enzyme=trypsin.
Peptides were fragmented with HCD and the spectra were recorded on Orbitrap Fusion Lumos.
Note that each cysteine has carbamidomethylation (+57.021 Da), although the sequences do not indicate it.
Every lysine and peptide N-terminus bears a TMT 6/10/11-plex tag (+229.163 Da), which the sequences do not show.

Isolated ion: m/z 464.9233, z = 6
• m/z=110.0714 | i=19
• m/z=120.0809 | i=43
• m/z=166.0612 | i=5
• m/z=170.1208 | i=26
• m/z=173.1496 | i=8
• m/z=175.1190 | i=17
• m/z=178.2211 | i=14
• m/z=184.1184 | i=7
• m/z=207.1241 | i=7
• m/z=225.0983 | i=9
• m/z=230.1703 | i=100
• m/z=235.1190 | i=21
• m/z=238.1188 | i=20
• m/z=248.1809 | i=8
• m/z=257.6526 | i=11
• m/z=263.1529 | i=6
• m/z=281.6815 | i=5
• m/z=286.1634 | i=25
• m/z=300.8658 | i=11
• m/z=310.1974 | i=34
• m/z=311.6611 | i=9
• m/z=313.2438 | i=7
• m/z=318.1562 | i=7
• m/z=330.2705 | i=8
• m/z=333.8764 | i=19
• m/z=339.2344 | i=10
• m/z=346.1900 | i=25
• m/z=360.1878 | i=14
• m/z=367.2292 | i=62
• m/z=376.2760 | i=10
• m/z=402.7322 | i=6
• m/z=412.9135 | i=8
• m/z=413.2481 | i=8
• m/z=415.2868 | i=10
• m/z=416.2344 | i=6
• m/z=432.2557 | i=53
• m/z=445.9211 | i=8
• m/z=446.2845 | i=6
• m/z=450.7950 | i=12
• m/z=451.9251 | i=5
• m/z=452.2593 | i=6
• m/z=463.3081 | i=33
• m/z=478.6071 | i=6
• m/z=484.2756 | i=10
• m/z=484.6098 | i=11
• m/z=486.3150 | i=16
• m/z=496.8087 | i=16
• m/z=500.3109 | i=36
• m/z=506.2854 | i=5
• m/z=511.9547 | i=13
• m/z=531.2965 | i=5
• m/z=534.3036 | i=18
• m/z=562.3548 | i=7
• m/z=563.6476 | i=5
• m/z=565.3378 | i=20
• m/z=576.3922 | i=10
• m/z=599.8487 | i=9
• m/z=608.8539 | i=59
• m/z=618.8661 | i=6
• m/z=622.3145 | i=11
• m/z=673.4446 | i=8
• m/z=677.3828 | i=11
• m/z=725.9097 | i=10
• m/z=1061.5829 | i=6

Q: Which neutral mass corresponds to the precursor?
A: 2783.496 Da, from (m/z − 1.00728) × 6.

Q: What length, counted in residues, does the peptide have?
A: Number of residues: 18.

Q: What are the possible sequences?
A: HFGKAPGT[Phospho]PHSHTKPYVR
Conf.: 99%

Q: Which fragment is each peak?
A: [(175.1190, "y_1"), (534.3036, "y_4"), (446.2845, "y_5^2+"), (496.8087, "y_6^2+"), (565.3378, "y_7^2+"), (608.8539, "y_8^2+"), (677.3828, "y_9^2+"), (451.9251, "y_9^3+"), (725.9097, "y_10^2+"), (484.2756, "y_10^3+"), (367.2292, "b_1"), (184.1184, "b_1^2+"), (257.6526, "b_2^2+"), (286.1634, "b_3^2+"), (310.1974, "b_4^3+"), (500.3109, "b_5^2+"), (333.8764, "b_5^3+"), (599.8487, "y_8-H2O^2+"), (618.8661, "b_8-H3PO4^2+"), (339.2344, "a_1"), (207.1241, "internal PH-CO"), (225.0983, "internal HS"), (235.1190, "internal PH"), (415.2868, "internal GK"), (562.3548, "internal FGK"), (110.0714, "imm. H"), (120.0809, "imm. F"), (230.1703, "whole tag"), (452.2593, "y_9^3+ 13C"), (484.6098, "y_10^3+ 13C")]

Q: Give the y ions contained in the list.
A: y1, y4, y5, y6, y7, y8, y9 and y10.

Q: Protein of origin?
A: Large ribosomal subunit protein eL18 (Rpl18, P35980), residues 151 to 168.